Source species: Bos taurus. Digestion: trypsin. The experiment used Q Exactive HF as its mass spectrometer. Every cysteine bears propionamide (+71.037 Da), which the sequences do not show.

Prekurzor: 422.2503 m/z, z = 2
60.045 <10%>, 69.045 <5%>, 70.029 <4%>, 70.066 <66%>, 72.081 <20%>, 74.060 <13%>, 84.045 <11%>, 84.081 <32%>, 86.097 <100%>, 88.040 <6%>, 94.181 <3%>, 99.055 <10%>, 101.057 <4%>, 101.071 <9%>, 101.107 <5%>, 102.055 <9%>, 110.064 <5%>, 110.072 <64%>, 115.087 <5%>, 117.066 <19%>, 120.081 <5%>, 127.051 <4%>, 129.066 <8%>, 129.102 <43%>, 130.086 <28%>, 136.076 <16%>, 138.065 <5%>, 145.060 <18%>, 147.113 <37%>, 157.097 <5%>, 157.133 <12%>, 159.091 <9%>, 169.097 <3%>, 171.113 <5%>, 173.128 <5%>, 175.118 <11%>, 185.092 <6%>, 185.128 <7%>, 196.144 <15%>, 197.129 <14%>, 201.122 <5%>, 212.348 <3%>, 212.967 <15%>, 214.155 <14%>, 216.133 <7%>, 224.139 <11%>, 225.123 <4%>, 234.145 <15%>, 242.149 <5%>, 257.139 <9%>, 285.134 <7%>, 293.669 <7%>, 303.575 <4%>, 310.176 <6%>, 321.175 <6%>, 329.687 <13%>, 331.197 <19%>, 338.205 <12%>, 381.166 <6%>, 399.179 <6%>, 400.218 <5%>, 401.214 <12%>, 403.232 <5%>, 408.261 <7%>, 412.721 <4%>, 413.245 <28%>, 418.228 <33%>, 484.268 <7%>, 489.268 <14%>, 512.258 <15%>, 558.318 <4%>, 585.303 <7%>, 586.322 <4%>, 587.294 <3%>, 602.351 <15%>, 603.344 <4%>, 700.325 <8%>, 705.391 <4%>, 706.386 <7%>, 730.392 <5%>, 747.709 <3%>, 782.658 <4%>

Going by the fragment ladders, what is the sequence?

The precursor appears at m/z 422.2503 with charge 2+; its neutral mass is 842.486 Da.

For the y series, read from the C-terminus and start from water plus a proton (19.018):
y1 147.113: +128.095 = K
y2 234.145: +87.032 = S
y3 321.175: +87.030 = S
y4 418.228: +97.053 = P
y5 489.268: +71.040 = A
y6 602.351: +113.083 = L/I
Taking the last y ion from MH+ leaves 241.14 = a mass that would fit L/I + Q

That gives [241.14]LAPSSK; these steps do not settle the rest. Mass does not tell L from I, so L stands for either.

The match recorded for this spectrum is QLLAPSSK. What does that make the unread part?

QL weighs 241.143, for the gap of 241.14.
The whole peptide comes to 842.486 Da, against 842.486 measured.

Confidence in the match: 99%
Interpreted peaks:
| m/z | ion |
|---|---|
| 147.113 | y1 |
| 234.145 | y2 |
| 321.175 | y3 |
| 418.228 | y4 |
| 489.268 | y5 |
| 602.351 | y6 |
| 242.149 | b2 |
| 129.102 | y1-H2O |
| 130.086 | y1-NH3 |
| 216.133 | y2-H2O |
| 400.218 | y4-H2O |
| 224.139 | b2-H2O |
| 225.123 | b2-NH3 |
| 338.205 | b3-NH3 |
| 408.261 | b4-H2O |
| 101.071 | a1 |
| 214.155 | a2 |
| 413.245 | precursor-H2O(2+) |
| 157.097 | internal-PS-CO |
| 157.133 | internal-LA-CO |
| 169.097 | internal-AP |
| 185.092 | internal-PS |
| 185.128 | internal-LA |
| 60.045 | immonium S |
| 70.066 | immonium P |
| 84.045 | immonium Q-NH3 |
| 84.081 | immonium K-NH3 |
| 86.097 | immonium L/I |
| 101.107 | immonium K |
Likely co-fragmented peptide: HFNLPSK (2+, m/z 421.73): b2 285.134, y3 331.197, b3 399.179, b4 512.258, y6 705.391